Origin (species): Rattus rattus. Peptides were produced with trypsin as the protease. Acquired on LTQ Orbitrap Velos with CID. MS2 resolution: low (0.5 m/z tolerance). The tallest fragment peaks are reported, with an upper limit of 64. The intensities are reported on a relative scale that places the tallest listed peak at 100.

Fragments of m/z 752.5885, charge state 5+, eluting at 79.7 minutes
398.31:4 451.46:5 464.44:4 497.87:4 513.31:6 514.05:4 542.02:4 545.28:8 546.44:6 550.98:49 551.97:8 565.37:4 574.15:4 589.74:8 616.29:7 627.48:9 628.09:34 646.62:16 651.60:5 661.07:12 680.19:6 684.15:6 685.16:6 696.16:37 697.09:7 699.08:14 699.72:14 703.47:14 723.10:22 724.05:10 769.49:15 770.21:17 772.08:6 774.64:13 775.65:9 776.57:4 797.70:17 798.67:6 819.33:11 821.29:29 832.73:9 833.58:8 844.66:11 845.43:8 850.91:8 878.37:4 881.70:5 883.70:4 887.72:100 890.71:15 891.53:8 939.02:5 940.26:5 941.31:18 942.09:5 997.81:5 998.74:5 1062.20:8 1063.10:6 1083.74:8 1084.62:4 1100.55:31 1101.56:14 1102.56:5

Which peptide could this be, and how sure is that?
[iTRAQ8plex]-RLHLGIPEAVFVEDVDAFM[Oxidation]AQPGNESADAALR
Chance of being right: 99%

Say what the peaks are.
y5 = 545.28 | y6 = 616.29 | y7 = 703.47 | y11 = 1100.55 | y11(2+) = 550.98 | y15(2+) = 797.70 | y17(2+) = 890.71 | y18(2+) = 940.26 | y19(2+) = 997.81 | y20(2+) = 1062.20 | b9(2+) = 646.62 | b10(2+) = 696.16 | b11(2+) = 769.49 | b12(2+) = 819.33 | b14(2+) = 941.31 | b17(2+) = 1083.74 | b17(3+) = 723.10 | b20(3+) = 844.66 | y8 or y16(2+) = 832.73 | y11+i = 1101.56